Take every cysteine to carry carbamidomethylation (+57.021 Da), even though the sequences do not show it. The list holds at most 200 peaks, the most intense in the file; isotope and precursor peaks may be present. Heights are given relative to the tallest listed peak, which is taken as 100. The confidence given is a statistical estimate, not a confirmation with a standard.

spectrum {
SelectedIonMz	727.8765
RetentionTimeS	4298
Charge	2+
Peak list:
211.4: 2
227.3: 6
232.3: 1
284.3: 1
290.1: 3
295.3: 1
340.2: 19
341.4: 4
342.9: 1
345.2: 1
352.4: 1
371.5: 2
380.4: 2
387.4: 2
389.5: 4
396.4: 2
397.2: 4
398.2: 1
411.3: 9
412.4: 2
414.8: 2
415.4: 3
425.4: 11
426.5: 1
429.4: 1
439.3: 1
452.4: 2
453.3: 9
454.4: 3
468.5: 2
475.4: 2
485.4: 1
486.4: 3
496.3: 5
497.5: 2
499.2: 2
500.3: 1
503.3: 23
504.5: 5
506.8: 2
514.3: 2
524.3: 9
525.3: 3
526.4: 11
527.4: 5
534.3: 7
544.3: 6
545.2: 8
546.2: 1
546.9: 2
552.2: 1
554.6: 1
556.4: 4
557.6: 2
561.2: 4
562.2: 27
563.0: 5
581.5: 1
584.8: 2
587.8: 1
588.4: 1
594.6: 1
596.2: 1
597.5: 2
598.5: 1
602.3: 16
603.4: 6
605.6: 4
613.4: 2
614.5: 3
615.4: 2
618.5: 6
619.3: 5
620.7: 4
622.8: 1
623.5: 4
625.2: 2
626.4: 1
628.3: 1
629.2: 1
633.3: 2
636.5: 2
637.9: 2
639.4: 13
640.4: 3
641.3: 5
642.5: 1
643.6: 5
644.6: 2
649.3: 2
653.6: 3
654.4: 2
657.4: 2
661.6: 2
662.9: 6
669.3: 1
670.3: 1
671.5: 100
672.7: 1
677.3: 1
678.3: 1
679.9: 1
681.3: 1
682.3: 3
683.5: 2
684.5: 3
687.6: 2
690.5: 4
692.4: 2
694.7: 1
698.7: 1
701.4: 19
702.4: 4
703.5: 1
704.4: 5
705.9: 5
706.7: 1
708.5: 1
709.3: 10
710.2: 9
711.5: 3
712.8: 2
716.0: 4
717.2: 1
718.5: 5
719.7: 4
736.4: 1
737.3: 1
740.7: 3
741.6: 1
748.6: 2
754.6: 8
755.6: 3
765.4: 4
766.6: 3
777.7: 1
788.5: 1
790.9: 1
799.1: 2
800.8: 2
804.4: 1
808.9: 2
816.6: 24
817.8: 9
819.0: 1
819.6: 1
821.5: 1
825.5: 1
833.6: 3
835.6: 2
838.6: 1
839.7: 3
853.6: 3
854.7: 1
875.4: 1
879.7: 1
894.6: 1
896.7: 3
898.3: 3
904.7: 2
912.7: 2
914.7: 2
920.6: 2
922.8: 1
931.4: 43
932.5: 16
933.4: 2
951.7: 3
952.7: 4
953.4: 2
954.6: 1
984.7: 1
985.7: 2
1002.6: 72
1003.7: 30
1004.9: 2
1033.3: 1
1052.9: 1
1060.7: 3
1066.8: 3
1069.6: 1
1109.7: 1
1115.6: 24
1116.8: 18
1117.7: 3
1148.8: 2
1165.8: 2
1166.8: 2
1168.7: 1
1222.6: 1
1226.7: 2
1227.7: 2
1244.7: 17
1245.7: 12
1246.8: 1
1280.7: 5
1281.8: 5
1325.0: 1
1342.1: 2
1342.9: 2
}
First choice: IPEIADDVVNVDR
Certainty: 99%
Modified residues: none | Calculated monoisotopic mass: 1453.7413 Da | Mass error: -1.9 ppm | Matched intensity: 54% | Backbone bonds with an ion: 11 of 12 | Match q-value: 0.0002 | Protein's organism: Myxococcus xanthus | Residues the ladder does not order: N10-V11
Interpreted peaks: 290.1: y2 | 503.3: y4 | 602.3: y5 | 701.4: y6 | 816.6: y7 | 931.4: y8 | 1002.6: y9 | 1115.6: y10 | 1244.7: y11 | 671.5: y12 2+ | 340.2: b3 | 453.3: b4 | 524.3: b5 | 639.4: b6 | 853.6: b8 | 1280.7: b12 | 1226.7: y11-H2O | 425.4: a4 | 496.3: a5 | 454.4: b4 isotope | 504.5: y4 isotope | 525.3: b5 isotope | 603.4: y5 isotope | 640.4: b6 isotope | 702.4: y6 isotope | 854.7: b8 isotope | 932.5: y8 isotope | 1003.7: y9 isotope | 1116.8: y10 isotope | 1227.7: y11-H2O isotope | 1245.7: y11 isotope | 1281.8: b12 isotope

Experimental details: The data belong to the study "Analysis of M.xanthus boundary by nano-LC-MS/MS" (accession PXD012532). Sample origin: Myxococcus xanthus DK 1622. Experimental condition: strain: DK1622; material: colony cells from interaction zone; medium: CTT agar (1.5%); pairing: wild type with wild type (non-boundary); genotype: wild type. Proteins were cut into peptides with trypsin. Instrument: LTQ Orbitrap Velos, CID. Fragment m/z values are accurate only to about 0.5.